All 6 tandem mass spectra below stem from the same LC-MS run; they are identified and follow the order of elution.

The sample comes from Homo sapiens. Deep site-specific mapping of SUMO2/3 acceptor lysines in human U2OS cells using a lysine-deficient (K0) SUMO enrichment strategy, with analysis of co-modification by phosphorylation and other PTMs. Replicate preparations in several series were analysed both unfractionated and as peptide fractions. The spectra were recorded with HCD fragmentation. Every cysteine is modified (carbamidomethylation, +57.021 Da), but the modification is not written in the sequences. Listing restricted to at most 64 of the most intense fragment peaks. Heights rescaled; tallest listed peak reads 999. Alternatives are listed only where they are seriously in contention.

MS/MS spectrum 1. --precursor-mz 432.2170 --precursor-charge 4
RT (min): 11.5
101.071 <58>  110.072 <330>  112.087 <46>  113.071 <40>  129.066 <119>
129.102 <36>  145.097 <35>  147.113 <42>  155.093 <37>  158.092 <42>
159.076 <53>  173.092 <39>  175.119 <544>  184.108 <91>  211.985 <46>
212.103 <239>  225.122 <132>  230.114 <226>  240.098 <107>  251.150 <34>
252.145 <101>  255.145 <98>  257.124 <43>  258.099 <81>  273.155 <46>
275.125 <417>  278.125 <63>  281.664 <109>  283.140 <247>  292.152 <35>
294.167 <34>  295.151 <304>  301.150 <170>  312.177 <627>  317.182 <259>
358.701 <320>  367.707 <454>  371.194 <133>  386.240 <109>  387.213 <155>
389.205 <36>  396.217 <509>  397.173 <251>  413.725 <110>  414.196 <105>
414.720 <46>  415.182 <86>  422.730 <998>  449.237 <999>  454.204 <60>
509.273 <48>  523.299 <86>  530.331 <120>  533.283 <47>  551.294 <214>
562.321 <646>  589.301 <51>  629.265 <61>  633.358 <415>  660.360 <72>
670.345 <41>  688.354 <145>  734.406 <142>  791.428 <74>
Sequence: [+42.0106]-GAGRDDLHAGTALHHR (0.90)
Molecular formula: C71H112N28O23
Monoisotopic mass: 1724.8455 Da
Share of listed intensity explained: 74%
Cleavages seen: 7 of 15
Order not shown by the fragments: G1-A9
Assigned peaks: {"101.071": "int(AG-CO)", "110.072": "immonium H", "112.087": "immonium R-NH3", "129.066": "int(AG)", "145.097": "int(TA-CO)", "158.092": "y(1)-NH3", "159.076": "int(GT)", "173.092": "int(TA)", "175.119": "y(1)", "212.103": "int(AGT-H2O)", "225.122": "y(3)^2", "230.114": "int(AGT)", "251.150": "int(LH)", "275.125": "int(HH)", "281.664": "y(4)^2", "294.167": "y(2)-H2O", "295.151": "y(2)-NH3", "301.150": "int(AGTA)", "312.177": "y(2)", "317.182": "y(5)^2", "358.701": "y(6)-H2O^2", "367.707": "y(6)^2", "387.213": "y(7)-H2O^2", "396.217": "y(7)^2", "422.730": "y(8)-H2O^2", "449.237": "y(3)", "562.321": "y(4)", "633.358": "y(5)", "734.406": "y(6)", "791.428": "y(7)"}

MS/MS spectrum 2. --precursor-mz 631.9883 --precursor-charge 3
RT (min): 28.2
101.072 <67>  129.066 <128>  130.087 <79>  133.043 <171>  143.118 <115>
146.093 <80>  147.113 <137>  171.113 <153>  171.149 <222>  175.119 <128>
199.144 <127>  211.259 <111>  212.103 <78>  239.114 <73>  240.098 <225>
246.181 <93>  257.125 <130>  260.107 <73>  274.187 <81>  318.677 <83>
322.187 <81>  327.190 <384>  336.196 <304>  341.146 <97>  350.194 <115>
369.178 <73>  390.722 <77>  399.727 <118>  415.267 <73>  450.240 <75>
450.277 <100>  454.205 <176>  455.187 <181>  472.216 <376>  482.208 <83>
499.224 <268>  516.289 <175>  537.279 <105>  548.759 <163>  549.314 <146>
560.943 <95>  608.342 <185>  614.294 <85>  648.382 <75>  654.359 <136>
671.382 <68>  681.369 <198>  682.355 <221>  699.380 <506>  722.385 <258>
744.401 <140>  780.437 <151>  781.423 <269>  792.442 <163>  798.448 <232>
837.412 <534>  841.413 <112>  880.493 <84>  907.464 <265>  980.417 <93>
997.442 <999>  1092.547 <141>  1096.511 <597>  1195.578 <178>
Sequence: [+43.0058]-SQGRKVVVCDNGTGFVK (0.90)
Molecular formula: C79H132N26O26S
Monoisotopic mass: 1892.9527 Da
Share of listed intensity explained: 38%
Cleavages seen: 8 of 16
Order not shown by the fragments: S1-V6, G12-F15
Assigned peaks: {"101.072": "immonium Q", "130.087": "y(1)-NH3", "133.043": "immonium C(cam)", "147.113": "y(1)", "171.149": "int(VV-CO)", "199.144": "int(VV)", "246.181": "y(2)", "260.107": "int(VC)", "499.224": "y(9)^2", "548.759": "y(10)^2", "608.342": "y(6)", "722.385": "y(7)", "837.412": "y(8)", "880.493": "b(8)-NH3", "980.417": "y(9)-NH3", "997.442": "y(9)", "1096.511": "y(10)", "1195.578": "y(11)"}

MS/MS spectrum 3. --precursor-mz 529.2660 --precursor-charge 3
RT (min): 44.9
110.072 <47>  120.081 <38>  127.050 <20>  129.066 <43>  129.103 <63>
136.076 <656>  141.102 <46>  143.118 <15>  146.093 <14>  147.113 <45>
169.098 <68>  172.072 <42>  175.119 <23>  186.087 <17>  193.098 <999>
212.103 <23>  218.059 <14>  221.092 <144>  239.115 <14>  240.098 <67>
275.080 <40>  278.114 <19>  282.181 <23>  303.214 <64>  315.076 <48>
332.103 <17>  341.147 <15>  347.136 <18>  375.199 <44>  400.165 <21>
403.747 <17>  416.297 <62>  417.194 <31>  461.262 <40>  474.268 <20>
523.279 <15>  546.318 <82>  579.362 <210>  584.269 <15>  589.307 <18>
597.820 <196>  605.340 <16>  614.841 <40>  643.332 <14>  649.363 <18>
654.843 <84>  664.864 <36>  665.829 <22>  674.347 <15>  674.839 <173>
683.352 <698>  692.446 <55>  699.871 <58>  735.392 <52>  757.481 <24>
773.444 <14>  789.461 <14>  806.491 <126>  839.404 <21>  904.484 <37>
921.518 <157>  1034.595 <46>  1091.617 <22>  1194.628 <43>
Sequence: YGNCGLDNLYLRK (0.99)
Molecular formula: C69H108N20O21S
Monoisotopic mass: 1584.7719 Da
Share of listed intensity explained: 74%
Cleavages seen: 10 of 12
Order not shown by the fragments: Y1-G2, N3-C4
Assigned peaks: {"129.103": "y(1)-H2O", "136.076": "immonium Y", "147.113": "y(1)", "172.072": "int(GN)", "193.098": "a(2)", "218.059": "int(CG)", "221.092": "b(2)", "275.080": "int(NC)", "303.214": "y(2)", "332.103": "int(GNC)", "403.747": "y(6)^2", "416.297": "y(3)", "461.262": "y(7)^2", "546.318": "y(9)^2", "579.362": "y(4)", "674.347": "y(11)-H2O^2", "674.839": "y(11)-NH3^2", "683.352": "y(11)^2", "692.446": "y(5)", "789.461": "y(6)-NH3", "806.491": "y(6)", "904.484": "y(7)-NH3", "921.518": "y(7)", "1034.595": "y(8)", "1091.617": "y(9)"}

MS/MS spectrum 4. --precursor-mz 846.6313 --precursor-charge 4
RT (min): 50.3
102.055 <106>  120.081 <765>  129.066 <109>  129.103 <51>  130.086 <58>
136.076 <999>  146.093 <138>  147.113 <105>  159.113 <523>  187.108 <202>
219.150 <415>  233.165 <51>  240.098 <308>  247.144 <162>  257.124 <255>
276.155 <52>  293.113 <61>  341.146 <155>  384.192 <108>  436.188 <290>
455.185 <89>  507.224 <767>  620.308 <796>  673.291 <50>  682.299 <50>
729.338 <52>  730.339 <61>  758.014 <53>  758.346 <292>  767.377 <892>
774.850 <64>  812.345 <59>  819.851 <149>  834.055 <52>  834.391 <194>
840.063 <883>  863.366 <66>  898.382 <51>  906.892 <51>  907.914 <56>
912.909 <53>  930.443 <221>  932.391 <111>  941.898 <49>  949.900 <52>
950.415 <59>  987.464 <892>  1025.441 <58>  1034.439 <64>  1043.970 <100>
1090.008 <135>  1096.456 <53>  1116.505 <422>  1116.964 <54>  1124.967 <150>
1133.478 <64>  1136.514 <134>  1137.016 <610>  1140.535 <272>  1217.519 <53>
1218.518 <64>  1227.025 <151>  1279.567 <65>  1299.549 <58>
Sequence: [+42.0106]-FQRSVPGHDNKMQFESSSYEGYFLACEK (0.90)
Molecular formula: C149H215N39O48S2
Monoisotopic mass: 3382.5023 Da
Share of listed intensity explained: 55%
Cleavages seen: 10 of 27
Order not shown by the fragments: F1-S18
Assigned peaks: {"102.055": "immonium E", "120.081": "immonium F", "129.103": "y(1)-H2O", "130.086": "y(1)-NH3", "136.076": "immonium Y", "147.113": "y(1)", "159.113": "int(SV-CO)", "187.108": "int(SV)", "276.155": "y(2)", "293.113": "int(YE)", "384.192": "y(6)^2", "436.188": "y(3)", "507.224": "y(4)", "620.308": "y(5)", "767.377": "y(6)", "930.443": "y(7)", "987.464": "y(8)", "1043.970": "b(18)-H2O^2", "1116.505": "y(9)", "1279.567": "y(10)"}

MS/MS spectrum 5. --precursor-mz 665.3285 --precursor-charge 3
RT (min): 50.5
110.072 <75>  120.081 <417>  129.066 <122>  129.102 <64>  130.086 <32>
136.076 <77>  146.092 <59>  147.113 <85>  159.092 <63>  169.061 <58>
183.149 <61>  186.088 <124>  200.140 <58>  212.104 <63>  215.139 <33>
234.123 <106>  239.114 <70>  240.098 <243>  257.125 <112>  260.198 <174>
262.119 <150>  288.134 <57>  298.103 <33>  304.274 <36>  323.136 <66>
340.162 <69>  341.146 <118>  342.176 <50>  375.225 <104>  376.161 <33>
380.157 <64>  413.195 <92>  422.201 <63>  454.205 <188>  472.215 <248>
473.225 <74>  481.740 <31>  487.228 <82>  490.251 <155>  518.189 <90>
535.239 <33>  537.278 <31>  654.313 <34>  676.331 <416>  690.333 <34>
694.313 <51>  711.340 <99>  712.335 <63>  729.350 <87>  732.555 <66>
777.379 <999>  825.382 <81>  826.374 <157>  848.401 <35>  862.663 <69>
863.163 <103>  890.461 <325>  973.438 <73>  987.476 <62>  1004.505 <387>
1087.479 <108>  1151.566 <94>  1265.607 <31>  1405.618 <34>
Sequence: [+42.0106]-SWRKENFNITWDDLK (0.98)
Molecular formula: C91H132N24O27
Monoisotopic mass: 1992.9694 Da
Share of listed intensity explained: 56%
Cleavages seen: 10 of 14
Order not shown by the fragments: S1-E5
Assigned peaks: {"120.081": "immonium F", "129.102": "y(1)-H2O", "130.086": "y(1)-NH3", "147.113": "y(1)", "159.092": "immonium W", "215.139": "int(IT)", "234.123": "int(NF-CO)", "260.198": "y(2)", "262.119": "int(NF)", "288.134": "a(2)", "375.225": "y(3)", "376.161": "int(NFN)", "473.225": "y(4)-NH3", "487.228": "b(7)-NH3^2", "490.251": "y(4)", "518.189": "int(TWDD)", "676.331": "y(5)", "712.335": "b(5)-NH3", "777.379": "y(6)", "890.461": "y(7)", "987.476": "y(8)-NH3", "1004.505": "y(8)", "1151.566": "y(9)", "1265.607": "y(10)"}

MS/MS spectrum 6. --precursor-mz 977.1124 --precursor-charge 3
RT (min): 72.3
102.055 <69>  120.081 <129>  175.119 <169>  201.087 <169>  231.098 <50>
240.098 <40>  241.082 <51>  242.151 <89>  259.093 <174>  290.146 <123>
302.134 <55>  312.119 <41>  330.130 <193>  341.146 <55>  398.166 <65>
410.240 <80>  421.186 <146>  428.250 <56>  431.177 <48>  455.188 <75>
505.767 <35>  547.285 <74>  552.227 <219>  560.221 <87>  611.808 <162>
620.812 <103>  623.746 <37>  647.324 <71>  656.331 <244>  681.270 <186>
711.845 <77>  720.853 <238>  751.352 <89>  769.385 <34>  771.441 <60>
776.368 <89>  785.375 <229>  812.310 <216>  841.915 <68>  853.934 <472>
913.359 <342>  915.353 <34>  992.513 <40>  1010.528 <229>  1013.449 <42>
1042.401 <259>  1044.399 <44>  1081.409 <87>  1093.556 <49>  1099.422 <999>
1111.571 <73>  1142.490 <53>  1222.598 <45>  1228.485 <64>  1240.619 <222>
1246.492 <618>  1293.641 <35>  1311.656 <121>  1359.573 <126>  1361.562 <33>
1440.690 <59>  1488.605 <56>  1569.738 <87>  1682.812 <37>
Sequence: [+43.0058]-QGARIQSVKTEAEELFGETMEMMDR (0.85); else anything else (0.15)
Molecular formula: C120H197N35O44S3
Monoisotopic mass: 2928.3416 Da
Share of listed intensity explained: 57%
Cleavages seen: 12 of 24
Order not shown by the fragments: Q1-E13
Assigned peaks: {"102.055": "immonium E", "120.081": "immonium F", "175.119": "y(1)", "201.087": "int(EA)", "231.098": "int(TE)", "241.082": "int(EE-H2O)", "242.151": "int(IQ)", "259.093": "int(EE)", "290.146": "y(2)", "302.134": "int(TEA)", "312.119": "int(EAE-H2O)", "330.130": "int(EAE)", "421.186": "y(3)", "428.250": "int(IQSV)", "431.177": "int(TEAE)", "552.227": "y(4)", "623.746": "y(10)^2", "681.270": "y(5)", "812.310": "y(6)", "913.359": "y(7)", "1042.401": "y(8)", "1081.409": "y(9)-H2O", "1099.422": "y(9)", "1228.485": "y(10)-H2O", "1246.492": "y(10)", "1359.573": "y(11)", "1488.605": "y(12)"}